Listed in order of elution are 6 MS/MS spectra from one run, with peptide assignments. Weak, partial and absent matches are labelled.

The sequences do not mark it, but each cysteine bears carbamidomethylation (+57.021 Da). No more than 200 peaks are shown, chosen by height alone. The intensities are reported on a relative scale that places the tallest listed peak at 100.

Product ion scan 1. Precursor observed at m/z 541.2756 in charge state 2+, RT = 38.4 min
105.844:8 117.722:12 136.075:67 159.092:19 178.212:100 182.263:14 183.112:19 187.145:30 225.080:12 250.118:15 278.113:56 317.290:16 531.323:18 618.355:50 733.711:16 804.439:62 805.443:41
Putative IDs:
- YNWSAK[GG]AK - 0.55
- YNWSAKAK[GG] - 0.30
These differ only in where the modification sits.
Species: Homo sapiens
Interpreted peaks for the first candidate:
- 531.323: y4
- 618.355: y5
- 804.439: y6
- 278.113: b2
- 250.118: a2
- 136.075: Y immonium
- 159.092: W immonium
- 805.443: y6 isotope

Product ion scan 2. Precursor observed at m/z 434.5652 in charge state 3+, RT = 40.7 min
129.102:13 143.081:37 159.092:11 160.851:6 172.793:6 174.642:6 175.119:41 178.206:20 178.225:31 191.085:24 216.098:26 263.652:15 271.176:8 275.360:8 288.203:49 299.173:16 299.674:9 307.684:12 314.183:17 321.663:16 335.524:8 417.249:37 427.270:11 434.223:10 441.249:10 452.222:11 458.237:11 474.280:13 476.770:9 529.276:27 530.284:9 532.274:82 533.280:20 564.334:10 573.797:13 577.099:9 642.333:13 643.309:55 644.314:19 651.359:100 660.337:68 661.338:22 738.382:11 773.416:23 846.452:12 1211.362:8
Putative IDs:
- SQK[GG]AIQDEIR - 0.99
Species: Homo sapiens
Interpreted peaks:
- 175.119: y1
- 288.203: y2
- 417.249: y3
- 532.274: y4
- 660.337: y5
- 773.416: y6
- 216.098: b2
- 458.237: b3
- 529.276: b4
- 271.176: y2-NH3
- 643.309: y5-NH3
- 321.663: y5-H2O++
- 314.183: int(K[GG]A)
- 427.270: int(K[GG]AI)
- 530.284: b4 isotope
- 533.280: y4 isotope
- 644.314: y5-NH3 isotope
- 661.338: y5 isotope

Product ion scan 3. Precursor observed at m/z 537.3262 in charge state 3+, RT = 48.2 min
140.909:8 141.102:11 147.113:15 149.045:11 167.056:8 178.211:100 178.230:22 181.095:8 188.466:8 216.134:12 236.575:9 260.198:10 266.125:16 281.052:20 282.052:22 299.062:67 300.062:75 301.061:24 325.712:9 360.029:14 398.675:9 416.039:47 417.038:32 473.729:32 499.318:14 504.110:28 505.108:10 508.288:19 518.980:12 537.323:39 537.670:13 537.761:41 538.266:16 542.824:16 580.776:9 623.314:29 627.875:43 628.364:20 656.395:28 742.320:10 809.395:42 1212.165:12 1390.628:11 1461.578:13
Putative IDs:
- K[GG]IAVAAASKPAVEIK - 0.90
Species: Homo sapiens
Interpreted peaks:
- 147.113: y1
- 260.198: y2
- 656.395: y6
- 542.824: y11++
- 627.875: y13++
- 537.323: precursor+++

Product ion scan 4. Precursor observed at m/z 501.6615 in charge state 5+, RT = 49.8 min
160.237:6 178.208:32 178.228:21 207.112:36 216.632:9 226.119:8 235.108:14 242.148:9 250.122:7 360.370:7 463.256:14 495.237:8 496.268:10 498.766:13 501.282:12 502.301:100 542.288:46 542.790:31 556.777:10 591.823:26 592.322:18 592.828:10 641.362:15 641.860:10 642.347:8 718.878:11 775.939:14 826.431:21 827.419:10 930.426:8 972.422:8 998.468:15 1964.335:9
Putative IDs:
- SFLQPHSSNPQVVSAVSHQGK[GG]R - 0.90
Species: Homo sapiens
Interpreted peaks:
- 826.431: y6
- 463.256: y7++
- 498.766: y8++
- 542.288: y9++
- 591.823: y10++
- 641.362: y11++
- 235.108: b2
- 998.468: b9
- 207.112: a2
- 226.119: int(QP)
- 542.790: y9++ isotope
- 592.322: y10++ isotope
- 592.828: y10++ 2nd isotope
- 641.860: y11++ isotope

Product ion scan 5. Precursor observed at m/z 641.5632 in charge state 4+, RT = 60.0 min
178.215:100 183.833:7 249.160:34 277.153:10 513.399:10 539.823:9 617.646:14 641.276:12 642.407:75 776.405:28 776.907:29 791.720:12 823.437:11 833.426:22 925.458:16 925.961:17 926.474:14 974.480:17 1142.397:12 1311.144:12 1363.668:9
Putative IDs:
- SSPSGPSNPSNPSVEEK[GG]LEHLEK - 0.50
- SSPSGPSNPSNPSVEEKLEHLEK[GG] - 0.10
These differ only in where the modification sits.
Interpreted peaks for the first candidate:
- 776.405: y12++
- 833.426: y13++
- 925.458: y15++
- 776.907: y12++ isotope
- 925.961: y15++ isotope

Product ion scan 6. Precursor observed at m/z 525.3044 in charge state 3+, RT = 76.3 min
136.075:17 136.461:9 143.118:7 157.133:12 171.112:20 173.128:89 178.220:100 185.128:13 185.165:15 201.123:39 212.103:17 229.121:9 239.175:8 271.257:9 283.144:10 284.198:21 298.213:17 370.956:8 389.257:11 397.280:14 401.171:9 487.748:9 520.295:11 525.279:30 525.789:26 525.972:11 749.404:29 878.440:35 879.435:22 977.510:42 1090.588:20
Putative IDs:
- SLVALLVETQMK[GG]K - 0.85
- SLVALLVETQMKK[GG] - 0.10
These differ only in where the modification sits.
Interpreted peaks for the first candidate:
- 389.257: y2
- 520.295: y3
- 749.404: y5
- 878.440: y6
- 977.510: y7
- 1090.588: y8
- 201.123: b2
- 173.128: a2
- 143.118: int(VA-CO)
- 157.133: int(AL-CO)
- 171.112: int(VA)
- 185.128: int(AL)
- 229.121: int(VE)
- 284.198: int(LVA)
- 298.213: int(ALL)
- 397.280: int(LVAL)
- 879.435: y6 isotope

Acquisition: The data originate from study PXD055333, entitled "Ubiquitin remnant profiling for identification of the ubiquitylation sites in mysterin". The specimen is from Homo sapiens. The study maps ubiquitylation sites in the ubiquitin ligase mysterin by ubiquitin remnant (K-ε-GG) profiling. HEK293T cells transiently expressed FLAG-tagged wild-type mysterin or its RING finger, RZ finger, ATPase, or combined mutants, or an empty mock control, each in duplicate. Conditions of this sample: strain: HEK293T; material: cells; extract: K-ε-GG ubiquitin remnant peptide enrichment. Digestion enzyme: trypsin. Spectra were recorded on Orbitrap Fusion Lumos using HCD fragmentation.